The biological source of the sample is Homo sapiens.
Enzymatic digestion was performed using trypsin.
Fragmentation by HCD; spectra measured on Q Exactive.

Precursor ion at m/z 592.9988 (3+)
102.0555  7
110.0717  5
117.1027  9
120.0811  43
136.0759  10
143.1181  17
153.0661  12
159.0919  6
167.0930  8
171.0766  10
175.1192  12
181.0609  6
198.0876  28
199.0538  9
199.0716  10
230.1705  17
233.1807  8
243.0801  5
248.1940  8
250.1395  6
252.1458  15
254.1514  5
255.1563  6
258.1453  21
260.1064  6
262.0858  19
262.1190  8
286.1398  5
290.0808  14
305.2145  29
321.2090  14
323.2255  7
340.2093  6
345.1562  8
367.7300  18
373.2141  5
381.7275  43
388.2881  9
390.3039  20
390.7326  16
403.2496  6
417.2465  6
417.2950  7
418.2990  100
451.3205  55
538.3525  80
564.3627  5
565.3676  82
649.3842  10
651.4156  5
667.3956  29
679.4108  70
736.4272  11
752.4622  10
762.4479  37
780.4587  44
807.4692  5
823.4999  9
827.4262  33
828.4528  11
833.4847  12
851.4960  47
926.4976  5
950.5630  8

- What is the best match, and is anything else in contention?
  [TMTpro]-LFNTAVC[Carbamidomethyl]ESK[TMTpro]
Match confidence: 0.99

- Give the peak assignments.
  E immonium = 102.0555; F immonium = 120.0811; internal-VC[Carbamidomethyl] = 260.1064; internal-C[Carbamidomethyl]E-CO = 262.0858; internal-FN = 262.1190; internal-C[Carbamidomethyl]E = 290.0808; intact tag = 305.2145; a1 = 390.3039; b1 = 418.2990; y1 = 451.3205; y2 = 538.3525; b2 = 565.3676; y3-H2O = 649.3842; a3 = 651.4156; y3 = 667.3956; b3 = 679.4108; a4 = 752.4622; b4-H2O = 762.4479; b4 = 780.4587; a5 = 823.4999; y4 = 827.4262; b5-H2O = 833.4847; b5 = 851.4960; y5 = 926.4976; b6 = 950.5630

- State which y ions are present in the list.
  y1, y2, y3, y4 and y5.

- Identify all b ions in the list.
  b1, b2, b3, b4, b5 and b6.

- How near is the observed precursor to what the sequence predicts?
  The calculated m/z is 592.9985, so the error is +0.5 ppm.

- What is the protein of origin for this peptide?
  N-alpha-acetyltransferase 15, NatA auxiliary subunit (NAA15, Q9BXJ9), residues 715 to 724.